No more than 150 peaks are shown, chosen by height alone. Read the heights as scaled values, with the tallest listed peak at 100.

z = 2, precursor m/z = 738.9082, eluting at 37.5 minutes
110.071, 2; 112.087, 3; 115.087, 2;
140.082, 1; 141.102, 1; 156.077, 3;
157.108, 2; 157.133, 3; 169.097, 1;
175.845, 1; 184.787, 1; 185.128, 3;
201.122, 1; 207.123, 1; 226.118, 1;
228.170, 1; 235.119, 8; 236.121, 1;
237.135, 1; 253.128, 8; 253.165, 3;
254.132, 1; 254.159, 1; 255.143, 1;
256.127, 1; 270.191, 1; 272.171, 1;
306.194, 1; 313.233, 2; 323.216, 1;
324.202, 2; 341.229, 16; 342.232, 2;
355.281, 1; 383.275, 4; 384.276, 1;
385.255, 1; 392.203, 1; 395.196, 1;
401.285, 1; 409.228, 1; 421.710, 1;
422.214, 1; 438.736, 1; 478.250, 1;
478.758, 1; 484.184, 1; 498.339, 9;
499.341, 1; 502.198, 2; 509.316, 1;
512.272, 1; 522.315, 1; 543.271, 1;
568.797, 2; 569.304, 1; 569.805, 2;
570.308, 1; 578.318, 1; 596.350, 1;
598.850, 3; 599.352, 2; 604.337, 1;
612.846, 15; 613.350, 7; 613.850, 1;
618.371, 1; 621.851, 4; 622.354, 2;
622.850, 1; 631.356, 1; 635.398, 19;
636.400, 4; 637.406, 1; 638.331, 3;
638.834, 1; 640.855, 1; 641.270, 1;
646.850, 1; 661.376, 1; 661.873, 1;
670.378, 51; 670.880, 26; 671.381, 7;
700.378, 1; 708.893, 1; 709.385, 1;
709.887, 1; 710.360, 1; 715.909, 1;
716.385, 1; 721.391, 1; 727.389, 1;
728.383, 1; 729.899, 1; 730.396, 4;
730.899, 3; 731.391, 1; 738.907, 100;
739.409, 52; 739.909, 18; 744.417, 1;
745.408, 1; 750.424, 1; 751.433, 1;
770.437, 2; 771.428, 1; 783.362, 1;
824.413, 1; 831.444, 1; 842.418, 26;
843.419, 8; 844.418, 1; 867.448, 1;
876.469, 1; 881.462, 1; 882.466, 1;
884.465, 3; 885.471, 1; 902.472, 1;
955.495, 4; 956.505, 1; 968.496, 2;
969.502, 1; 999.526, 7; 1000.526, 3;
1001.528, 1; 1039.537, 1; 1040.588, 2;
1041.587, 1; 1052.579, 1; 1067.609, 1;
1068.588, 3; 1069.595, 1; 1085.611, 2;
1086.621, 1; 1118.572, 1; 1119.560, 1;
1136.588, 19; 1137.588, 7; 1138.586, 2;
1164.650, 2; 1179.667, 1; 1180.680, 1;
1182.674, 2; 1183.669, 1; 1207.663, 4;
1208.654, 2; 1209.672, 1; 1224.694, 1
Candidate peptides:
#1 ALRPASMDLLRPH (0.99)
Modified residues: none; Elemental formula: C64H109N21O17S; Calculated monoisotopic mass: 1475.8031 Da; Explained intensity: 70%; Protein match: Lck-interacting transmembrane adapter 1 (LIME1, Q9H400); Measured neutral mass: 1475.802 Da; Residues whose order the peaks leave open: A1-L2
Matched peaks: H immonium 110.071, R-NH3 immonium 112.087, internal PA-CO 141.102, y(1) 156.077, a(2) 157.133, internal PA 169.097, b(2) 185.128, y(2)-H2O 235.119, y(2)-H2O isotope 236.121, y(2) 253.128, y(2) isotope 254.132, internal RP 254.159, internal PAS 256.127, internal LR 270.191, a(3) 313.233, b(3)-H2O 323.216, b(3)-NH3 324.202, b(3) 341.229, b(3) isotope 342.232, internal LLR 383.275, internal LLR isotope 384.276, y(3)-NH3 392.203, y(3) 409.228, b(8) 2+ 421.710, b(8) 2+ isotope 422.214, b(9) 2+ 478.250, internal PASMD 502.198, b(5) 509.316, y(4) 522.315, y(10) 2+ 568.797, b(6) 596.350, b(11)-NH3 2+ 604.337, b(11) 2+ 612.846, b(11) 2+ isotope 613.350, b(11) 2+ 2nd isotope 613.850, y(5)-NH3 618.371, y(5) 635.398, y(5) isotope 636.400, y(5) 2nd isotope 637.406, y(11)-NH3 2+ 638.331, y(11)-NH3 2+ isotope 638.834, y(11) 2+ 646.850, b(12) 2+ 661.376, b(12) 2+ isotope 661.873, b(7)-H2O 709.385, b(7)-NH3 710.360, b(7) 727.389, parent-H2O 2+ 729.899, parent-NH3 2+ 730.396, parent-NH3 2+ isotope 730.899, parent 2+ 738.907, parent 2+ isotope 739.409, parent 2+ 2nd isotope 739.909, y(6) 750.424, y(6) isotope 751.433, b(8)-H2O 824.413, b(8) 842.418, b(8) isotope 843.419, b(8) 2nd isotope 844.418, y(7) 881.462, y(7) isotope 882.466, b(9) 955.495, b(9) isotope 956.505, y(8) 968.496, y(8) isotope 969.502, y(9) 1039.537, a(10) 1040.588, a(10) isotope 1041.587, b(10) 1068.588, b(10) isotope 1069.595, y(10)-H2O 1118.572, y(10)-NH3 1119.560, y(10) 1136.588, y(10) isotope 1137.588, y(10) 2nd isotope 1138.586, b(11)-NH3 1207.663, b(11) 1224.694

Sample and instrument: Organism(s): Homo sapiens. The technique used to fragment the peptides was HCD.